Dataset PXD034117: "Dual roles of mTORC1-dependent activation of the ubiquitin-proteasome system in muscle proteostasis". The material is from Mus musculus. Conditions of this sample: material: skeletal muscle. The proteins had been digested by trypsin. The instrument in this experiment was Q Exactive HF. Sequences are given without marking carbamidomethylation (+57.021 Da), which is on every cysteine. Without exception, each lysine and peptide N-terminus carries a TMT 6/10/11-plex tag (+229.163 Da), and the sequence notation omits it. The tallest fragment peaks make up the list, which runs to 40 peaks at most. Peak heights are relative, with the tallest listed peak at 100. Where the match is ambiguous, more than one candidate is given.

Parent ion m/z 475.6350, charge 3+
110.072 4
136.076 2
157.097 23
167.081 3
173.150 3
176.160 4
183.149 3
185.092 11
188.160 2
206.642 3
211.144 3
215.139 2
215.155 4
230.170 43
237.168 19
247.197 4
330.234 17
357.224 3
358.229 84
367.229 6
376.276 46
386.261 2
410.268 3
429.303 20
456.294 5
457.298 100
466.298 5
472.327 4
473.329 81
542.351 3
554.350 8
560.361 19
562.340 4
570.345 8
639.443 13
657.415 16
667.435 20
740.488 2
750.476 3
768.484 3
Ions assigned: 376.276 is y1 +K, 473.329 is y2 +P, 237.168 is y2++, 560.361 is y3 +S, 657.415 is y4 +P, 358.229 is b1 +Q, 457.298 is b2 +V, 554.350 is b3 +P, 667.435 is b4 +L, 768.484 is b5 +T, 542.351 is y3-H2O, 750.476 is b5-H2O, 330.234 is a1, 429.303 is a2, 639.443 is a4, 740.488 is a5, 157.097 is internal-PS-CO, 167.081 is internal-PS-H2O, 183.149 is internal-PL-CO, 185.092 is internal-PS, 211.144 is internal-PL, 215.139 is internal-LT, 230.170 is tag ion
Candidates, best first:
1) QVPLTPSPK	99%
Intensity explained: 89% | Source protein: Nascent polypeptide-associated complex subunit alpha, muscle-specific form (Naca, P70670) | Residues: 1472-1480 | Protein's organism: Mus musculus | Measured neutral mass: 1423.883 Da | Order not fixed by the main ion series: none